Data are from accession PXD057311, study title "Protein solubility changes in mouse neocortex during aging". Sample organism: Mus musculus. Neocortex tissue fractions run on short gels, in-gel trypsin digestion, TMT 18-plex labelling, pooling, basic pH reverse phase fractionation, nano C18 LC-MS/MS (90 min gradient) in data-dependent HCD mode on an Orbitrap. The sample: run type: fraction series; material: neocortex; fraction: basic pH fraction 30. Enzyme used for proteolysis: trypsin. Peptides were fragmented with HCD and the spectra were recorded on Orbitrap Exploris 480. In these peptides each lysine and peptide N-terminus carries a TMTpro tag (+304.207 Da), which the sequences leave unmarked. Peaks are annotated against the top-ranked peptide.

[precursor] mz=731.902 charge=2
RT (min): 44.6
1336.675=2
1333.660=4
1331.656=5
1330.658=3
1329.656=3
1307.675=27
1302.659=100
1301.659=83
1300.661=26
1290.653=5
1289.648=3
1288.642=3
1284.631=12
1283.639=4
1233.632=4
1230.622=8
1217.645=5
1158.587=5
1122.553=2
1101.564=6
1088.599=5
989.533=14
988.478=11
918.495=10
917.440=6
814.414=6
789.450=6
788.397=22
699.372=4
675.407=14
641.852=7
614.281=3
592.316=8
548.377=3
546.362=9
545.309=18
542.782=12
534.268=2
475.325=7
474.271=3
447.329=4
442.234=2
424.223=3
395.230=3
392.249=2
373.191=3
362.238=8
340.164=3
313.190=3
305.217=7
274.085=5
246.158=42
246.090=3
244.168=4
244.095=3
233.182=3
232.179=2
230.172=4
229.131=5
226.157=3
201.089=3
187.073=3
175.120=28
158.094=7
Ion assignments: 175.120 (y1 +R) | 246.158 (y2 +A) | 474.271 (y4 +VE) | 545.309 (y5 +A) | 788.397 (y8 +GGE) | 917.440 (y9 +E) | 988.478 (y10 +A) | 1101.564 (y11 +L) | 362.238 (b1 +G) | 475.325 (b2 +L) | 546.362 (b3 +A) | 675.407 (b4 +E) | 789.450 (b6 +GG) | 918.495 (b7 +E) | 989.533 (b8 +A) | 1088.599 (b9 +V) | 1217.645 (b10 +E) | 158.094 (y1-NH3) | 229.131 (y2-NH3) | 447.329 (a2) | 244.095 (int. EGG) | 305.217 (cleaved tag)
Putative peptide: GLAEGGEAVEAR
ID confidence: 0.99
Competing matches: none close
Molecular formula: C55[13C]7H104N16[15N]2O22 | Cleavages seen: 10 of 11 | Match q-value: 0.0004 | Protein match: Cingulin (Cgn, P59242) | Taxon: Mus musculus | Measured neutral mass: 1461.789 Da